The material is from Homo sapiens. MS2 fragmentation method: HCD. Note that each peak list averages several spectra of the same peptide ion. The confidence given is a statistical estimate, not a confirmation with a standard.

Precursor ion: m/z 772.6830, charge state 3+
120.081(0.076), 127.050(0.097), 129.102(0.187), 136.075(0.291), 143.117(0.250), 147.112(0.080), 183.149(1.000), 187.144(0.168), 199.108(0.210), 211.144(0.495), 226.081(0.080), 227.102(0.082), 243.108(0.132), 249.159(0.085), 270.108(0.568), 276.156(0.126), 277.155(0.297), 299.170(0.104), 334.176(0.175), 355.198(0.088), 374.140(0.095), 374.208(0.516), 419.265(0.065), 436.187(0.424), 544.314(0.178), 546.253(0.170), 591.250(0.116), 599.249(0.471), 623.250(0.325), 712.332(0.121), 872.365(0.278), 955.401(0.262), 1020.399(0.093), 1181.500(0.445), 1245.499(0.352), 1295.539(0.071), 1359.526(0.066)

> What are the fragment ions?
| m/z | ion |
|---|---|
| 147.11 | y1 +K |
| 276.16 | y2 +E |
| 436.19 | y3 +C[Carbamidomethyl] |
| 599.25 | y4 +Y |
| 712.33 | y5 +L |
| 872.37 | y6 +C[Carbamidomethyl] |
| 1245.50 | y9 +PEM[Oxidation] |
| 623.25 | y9++ |
| 1359.53 | y10 +N |
| 270.11 | b3 +GDP |
| 546.25 | b5 +IY |
| 129.10 | y1-H2O |
| 955.40 | y7-CH4SO |
| 1181.50 | y9-CH4SO |
| 591.25 | y9-CH4SO++ |
| 1295.54 | y10-CH4SO |
| 299.17 | internal GIQ |
| 334.18 | internal YLG |
| 374.14 | internal PEM[Oxidation] |
| 374.21 | internal PIY |
| 544.31 | internal PIYLG |
| 136.08 | immonium Y |

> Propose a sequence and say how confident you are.
1. GDPIYLGIQNPEM[Oxidation]C[Carbamidomethyl]LYC[Carbamidomethyl]EK - 0.99

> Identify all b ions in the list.
b3 and b5.

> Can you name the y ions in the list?
y1, y2, y3, y4, y5, y6, y9 and y10.